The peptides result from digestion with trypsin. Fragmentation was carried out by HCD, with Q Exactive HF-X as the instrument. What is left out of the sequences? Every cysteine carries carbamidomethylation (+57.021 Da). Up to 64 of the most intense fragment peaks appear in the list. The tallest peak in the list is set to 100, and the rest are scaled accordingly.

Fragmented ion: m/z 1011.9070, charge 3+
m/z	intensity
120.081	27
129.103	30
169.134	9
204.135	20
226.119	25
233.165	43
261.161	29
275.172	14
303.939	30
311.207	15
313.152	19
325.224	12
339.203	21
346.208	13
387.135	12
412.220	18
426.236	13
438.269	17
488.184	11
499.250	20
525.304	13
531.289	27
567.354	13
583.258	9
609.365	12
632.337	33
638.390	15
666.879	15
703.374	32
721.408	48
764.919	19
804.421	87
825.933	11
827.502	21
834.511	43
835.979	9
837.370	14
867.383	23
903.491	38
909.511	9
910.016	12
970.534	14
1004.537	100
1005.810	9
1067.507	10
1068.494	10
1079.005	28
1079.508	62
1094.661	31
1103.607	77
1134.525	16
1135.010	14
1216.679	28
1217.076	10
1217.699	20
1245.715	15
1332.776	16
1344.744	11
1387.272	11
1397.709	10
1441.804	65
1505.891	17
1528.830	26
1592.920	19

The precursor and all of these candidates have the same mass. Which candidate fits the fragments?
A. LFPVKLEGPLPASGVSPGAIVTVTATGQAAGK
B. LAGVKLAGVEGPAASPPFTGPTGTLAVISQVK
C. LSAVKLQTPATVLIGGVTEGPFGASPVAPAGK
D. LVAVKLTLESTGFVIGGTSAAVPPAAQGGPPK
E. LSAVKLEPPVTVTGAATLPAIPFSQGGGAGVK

Best fit: A

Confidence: very high, 99%
What each peak is:
1004.537 → y11
804.421 → y9
1103.607 → y12
1441.804 → y16
721.408 → y16++
233.165 → a2
903.491 → y10
632.337 → y7
703.374 → y8
1094.661 → b10
129.103 → y1-H2O
261.161 → b2
1216.679 → y13
120.081 → F immonium
531.289 → y6
1528.830 → y17
226.119 → internal-PGA
827.502 → b7
339.203 → internal-PGAI
499.250 → internal-PASGVS
204.135 → y2
313.152 → internal-PASG
1592.920 → b16
764.919 → y17++
412.220 → internal-PASGV
438.269 → internal-PGAIV
666.879 → b13-NH3++
1245.715 → b12-NH3
970.534 → y22++
275.172 → y3
346.208 → y4
567.354 → internal-PVKLE
910.016 → b19++ isotope
325.224 → internal-PVK
1344.744 → y15
1387.272 → y30++
909.511 → b19++